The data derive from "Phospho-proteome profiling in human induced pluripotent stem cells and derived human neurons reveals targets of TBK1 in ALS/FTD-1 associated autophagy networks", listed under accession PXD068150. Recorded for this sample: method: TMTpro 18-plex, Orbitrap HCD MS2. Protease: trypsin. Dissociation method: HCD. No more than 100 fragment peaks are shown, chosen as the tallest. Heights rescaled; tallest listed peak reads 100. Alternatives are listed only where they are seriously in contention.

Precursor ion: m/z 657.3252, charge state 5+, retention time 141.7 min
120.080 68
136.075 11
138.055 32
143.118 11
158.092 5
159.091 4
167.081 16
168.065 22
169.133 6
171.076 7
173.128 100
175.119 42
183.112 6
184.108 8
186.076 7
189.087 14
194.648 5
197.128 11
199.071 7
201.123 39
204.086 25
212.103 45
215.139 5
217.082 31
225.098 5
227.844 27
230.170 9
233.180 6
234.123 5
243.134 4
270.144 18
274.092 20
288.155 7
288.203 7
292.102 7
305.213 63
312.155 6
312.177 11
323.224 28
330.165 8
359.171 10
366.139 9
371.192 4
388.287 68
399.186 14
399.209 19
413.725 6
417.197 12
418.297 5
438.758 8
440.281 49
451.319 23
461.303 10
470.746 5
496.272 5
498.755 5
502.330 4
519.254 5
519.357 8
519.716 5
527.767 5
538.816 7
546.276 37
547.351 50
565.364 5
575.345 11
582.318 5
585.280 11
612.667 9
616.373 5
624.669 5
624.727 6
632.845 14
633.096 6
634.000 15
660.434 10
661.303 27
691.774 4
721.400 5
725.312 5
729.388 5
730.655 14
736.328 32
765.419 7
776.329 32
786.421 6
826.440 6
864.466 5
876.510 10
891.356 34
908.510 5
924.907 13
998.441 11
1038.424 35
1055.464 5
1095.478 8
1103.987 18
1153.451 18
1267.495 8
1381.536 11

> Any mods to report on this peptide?
Yes, report a TMTpro tag on the N-terminus and a TMTpro tag on K7.

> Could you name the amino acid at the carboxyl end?
R = arginine.

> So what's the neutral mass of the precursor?
The calculation (m/z − 1.00728) × 5 returns 3281.590 Da.

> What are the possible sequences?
{"[+304.2071]-SLSEINK[+304.2071]PNFYNNDFDDDFSHR": "98%"}

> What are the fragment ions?
120.080 imm(F) | 305.213 whole tag | 175.119 y1 | 546.276 y4 | 1038.424 y8 | 891.356 y7 | 776.329 y6 | 661.303 y5 | 399.209 y3 | 1153.451 y9 | 136.075 imm(Y) | 1381.536 y11 | 312.177 y2 | 660.434 internal-INK[+304.2071] | 359.171 internal-PNF | 330.165 internal-LSE | 1267.495 y10 | 312.155 internal-LSE-H2O | 158.092 y1-NH3 | 721.400 b4 | 519.716 y8++

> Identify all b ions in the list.
b4.